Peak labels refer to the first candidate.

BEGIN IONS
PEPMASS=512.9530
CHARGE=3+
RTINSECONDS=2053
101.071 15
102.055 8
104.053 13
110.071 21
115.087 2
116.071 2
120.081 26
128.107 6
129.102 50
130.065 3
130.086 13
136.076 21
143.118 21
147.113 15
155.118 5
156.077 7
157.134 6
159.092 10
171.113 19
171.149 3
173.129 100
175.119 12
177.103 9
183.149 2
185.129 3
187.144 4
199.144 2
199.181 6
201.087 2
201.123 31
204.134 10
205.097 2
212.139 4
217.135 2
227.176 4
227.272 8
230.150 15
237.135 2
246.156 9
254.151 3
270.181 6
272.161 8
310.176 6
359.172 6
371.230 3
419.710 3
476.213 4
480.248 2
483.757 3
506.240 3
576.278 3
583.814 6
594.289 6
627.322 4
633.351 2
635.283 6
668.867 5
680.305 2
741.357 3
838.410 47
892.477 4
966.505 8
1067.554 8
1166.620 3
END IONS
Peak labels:
ion	m/z
y1 +K	147.113
y2 +G	204.134
y4 +FE	480.248
y5 +N	594.289
y6 +F	741.357
y7 +P	838.410
y7^2	419.710
y8 +K	966.505
y8^2	483.757
y9 +T	1067.554
y10 +V	1166.620
y10^2	583.814
y11^2 +V	633.351
y12^2 +A	668.867
b2 +TV	201.123
b3 +A	272.161
b4 +V	371.230
y1-18	129.102
y1-17	130.086
y5-18	576.278
b3-18	254.151
a2	173.129
int. VA-28	143.118
int. VA	171.113
int. VV-28	171.149
int. VV	199.144
int. TK-18	212.139
int. TK	230.150
int. VAV	270.181
int. PFN	359.172
int. PFNF	506.240
int. PFNFE	635.283
immonium E	102.055
immonium F	120.081
Interpretation: TVAVVTKPFNFEGK
Assignment confidence: 99%
Modified residues: none
Formula: C72H113N17O20
Theoretical neutral mass: 1535.8348 Da
Precursor mass error: +1.6 ppm
Share of listed intensity explained: 69%
Bond coverage: 11 of 13
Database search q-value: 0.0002
Precursor neutral mass: 1535.837 Da
Residues whose order the peaks leave open: T1-V2, F11-E12

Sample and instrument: The proteins underwent trypsin digestion. Fragmentation by HCD.